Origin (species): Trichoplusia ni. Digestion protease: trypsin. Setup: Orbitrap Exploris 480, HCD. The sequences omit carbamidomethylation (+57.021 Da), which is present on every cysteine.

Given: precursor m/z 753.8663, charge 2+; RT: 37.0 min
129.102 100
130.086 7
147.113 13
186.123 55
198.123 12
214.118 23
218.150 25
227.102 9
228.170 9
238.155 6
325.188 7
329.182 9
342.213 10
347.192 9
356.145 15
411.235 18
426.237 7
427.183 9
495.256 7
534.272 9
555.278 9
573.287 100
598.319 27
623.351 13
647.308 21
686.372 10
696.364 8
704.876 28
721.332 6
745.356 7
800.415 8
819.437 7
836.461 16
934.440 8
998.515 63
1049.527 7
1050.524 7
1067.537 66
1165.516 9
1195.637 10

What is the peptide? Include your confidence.
  NVKS[+79.9663]PTNIPEEAK (0.99)

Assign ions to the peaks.
147.113 is y1, 218.150 is y2, 347.192 is y3, 573.287 is y5, 686.372 is y6, 800.415 is y7, 998.515 is y9, 1165.516 is y10, 647.308 is y11^2, 214.118 is b2, 342.213 is b3, 934.440 is b8, 129.102 is y1-18, 130.086 is y1-17, 329.182 is y3-18, 555.278 is y5-18, 1067.537 is y10-98, 534.272 is y10-98^2, 1195.637 is y11-98, 598.319 is y11-98^2, 325.188 is b3-17, 411.235 is b4-98, 836.461 is b8-98, 186.123 is a2, 704.876 is p-98^2, 745.356 is p-17^2, 227.102 is int(PE), 228.170 is int(VK), 356.145 is int(PEE), 426.237 is int(PTNI), 427.183 is int(PEEA)